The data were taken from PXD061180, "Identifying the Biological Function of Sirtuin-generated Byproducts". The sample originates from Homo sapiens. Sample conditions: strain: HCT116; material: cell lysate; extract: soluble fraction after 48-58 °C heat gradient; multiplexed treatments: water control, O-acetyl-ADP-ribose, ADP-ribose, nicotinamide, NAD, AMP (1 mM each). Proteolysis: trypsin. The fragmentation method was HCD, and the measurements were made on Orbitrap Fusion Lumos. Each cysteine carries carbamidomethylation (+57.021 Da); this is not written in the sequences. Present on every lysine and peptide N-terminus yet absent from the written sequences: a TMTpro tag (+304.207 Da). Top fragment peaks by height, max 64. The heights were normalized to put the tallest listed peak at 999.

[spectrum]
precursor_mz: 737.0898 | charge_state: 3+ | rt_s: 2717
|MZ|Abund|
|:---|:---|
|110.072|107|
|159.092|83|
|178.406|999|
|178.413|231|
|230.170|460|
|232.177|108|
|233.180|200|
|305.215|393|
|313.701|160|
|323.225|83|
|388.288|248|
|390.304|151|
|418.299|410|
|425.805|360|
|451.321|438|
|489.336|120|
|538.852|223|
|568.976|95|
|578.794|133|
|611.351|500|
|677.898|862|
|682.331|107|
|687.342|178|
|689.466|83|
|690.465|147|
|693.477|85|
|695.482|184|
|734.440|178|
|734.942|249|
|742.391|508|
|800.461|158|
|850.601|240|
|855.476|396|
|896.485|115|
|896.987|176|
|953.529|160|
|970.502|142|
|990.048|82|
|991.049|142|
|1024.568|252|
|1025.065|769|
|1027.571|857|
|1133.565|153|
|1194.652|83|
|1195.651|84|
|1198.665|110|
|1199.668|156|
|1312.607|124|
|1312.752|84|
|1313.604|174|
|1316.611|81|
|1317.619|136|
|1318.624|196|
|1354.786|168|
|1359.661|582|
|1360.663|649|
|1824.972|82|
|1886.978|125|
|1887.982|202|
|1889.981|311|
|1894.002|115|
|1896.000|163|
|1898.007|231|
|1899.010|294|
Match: LKPEYDIMCK, firm, 99%
Molecular formula: C81[13C]21H168N16[15N]6O26S2; Calculated mass: 2208.2468 Da; Mass error: +0.3 ppm; Bond coverage: 8 of 9; Organism: Homo sapiens; Measured neutral mass: 2208.248 Da; Residues the ladder does not order: P3-E4
Peak annotations:
305.215  tag ion
390.304  a1
418.299  b1
425.805  b2++
451.321  y1
538.852  b4++
611.351  y2
677.898  b6++
734.440  b7++
734.942  b7++ isotope
742.391  y3
850.601  b2
855.476  y4
896.485  y9++
896.987  y9++ isotope
970.502  y5
1133.565  y6
1354.786  b6
1359.661  y8
1360.663  y8 isotope